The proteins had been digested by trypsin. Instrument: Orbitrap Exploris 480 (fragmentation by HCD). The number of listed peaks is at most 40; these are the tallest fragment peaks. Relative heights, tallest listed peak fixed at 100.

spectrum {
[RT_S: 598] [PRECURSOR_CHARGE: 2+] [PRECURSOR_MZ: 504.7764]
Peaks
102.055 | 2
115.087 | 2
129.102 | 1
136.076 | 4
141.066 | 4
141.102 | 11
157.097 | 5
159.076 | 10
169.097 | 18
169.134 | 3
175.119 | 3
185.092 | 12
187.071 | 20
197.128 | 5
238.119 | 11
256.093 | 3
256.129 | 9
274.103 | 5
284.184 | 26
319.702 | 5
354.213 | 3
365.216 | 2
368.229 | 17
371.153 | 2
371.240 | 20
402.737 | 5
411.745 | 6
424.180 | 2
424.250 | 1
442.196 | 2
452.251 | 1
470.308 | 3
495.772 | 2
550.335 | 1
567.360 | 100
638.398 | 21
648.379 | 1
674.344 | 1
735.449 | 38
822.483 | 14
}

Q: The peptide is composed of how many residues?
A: 10 amino acid residues.

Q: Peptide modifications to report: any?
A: None to report.

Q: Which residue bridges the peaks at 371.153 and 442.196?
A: The residue mass of alanine (A) is 71.037, which matches the gap of 71.043.

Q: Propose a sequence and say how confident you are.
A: GESPAPVPVR 99%

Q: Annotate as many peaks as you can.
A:
imm(E) 102.055
int. PA-CO 141.102
int. SP-CO 157.097
a2 159.076
int. PA 169.097
int. PV-CO 169.134
y1 175.119
int. SP 185.092
b2 187.071
int. PV 197.128
int. SPA-H2O 238.119
b3-H2O 256.093
int. SPA 256.129
b3 274.103
y5++ 284.184
y6++ 319.702
y3-NH3 354.213
int. PAPV 365.216
y7++ 368.229
b4 371.153
y3 371.240
y8-H2O++ 402.737
y8++ 411.745
b5-H2O 424.180
b5 442.196
y4 470.308
parent-H2O++ 495.772
y5-NH3 550.335
y5 567.360
y6 638.398
y7 735.449
y8 822.483